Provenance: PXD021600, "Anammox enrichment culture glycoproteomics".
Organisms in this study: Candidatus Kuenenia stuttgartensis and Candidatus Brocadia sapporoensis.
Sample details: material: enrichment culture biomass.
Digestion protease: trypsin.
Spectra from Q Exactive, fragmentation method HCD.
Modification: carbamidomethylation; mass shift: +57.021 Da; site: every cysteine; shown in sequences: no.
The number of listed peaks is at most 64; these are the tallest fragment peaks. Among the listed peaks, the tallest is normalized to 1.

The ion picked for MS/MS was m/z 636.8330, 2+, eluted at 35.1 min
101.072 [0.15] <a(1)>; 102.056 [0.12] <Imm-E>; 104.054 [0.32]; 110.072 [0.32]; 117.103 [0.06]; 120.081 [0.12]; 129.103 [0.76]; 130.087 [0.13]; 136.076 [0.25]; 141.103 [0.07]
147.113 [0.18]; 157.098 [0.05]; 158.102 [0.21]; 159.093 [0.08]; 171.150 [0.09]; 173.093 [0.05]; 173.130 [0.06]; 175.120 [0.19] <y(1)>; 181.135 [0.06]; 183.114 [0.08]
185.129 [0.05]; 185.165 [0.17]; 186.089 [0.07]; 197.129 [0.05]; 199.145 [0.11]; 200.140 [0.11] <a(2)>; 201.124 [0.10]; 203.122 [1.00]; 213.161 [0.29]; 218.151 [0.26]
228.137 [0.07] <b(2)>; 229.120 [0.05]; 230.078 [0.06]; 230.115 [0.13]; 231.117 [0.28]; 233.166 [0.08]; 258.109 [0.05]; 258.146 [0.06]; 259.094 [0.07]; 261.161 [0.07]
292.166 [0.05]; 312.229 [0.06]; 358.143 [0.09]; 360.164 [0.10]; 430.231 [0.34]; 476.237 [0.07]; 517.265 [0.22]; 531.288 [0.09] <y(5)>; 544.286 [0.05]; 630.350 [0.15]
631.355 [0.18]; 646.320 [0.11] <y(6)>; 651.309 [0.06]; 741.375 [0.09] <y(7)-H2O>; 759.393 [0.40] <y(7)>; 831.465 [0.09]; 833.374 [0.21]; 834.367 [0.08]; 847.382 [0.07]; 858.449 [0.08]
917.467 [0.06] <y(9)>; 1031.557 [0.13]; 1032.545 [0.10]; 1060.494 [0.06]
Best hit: QVQGTIN[+0.9840]GIGER [0.75]
Neutral mass: 1271.651 Da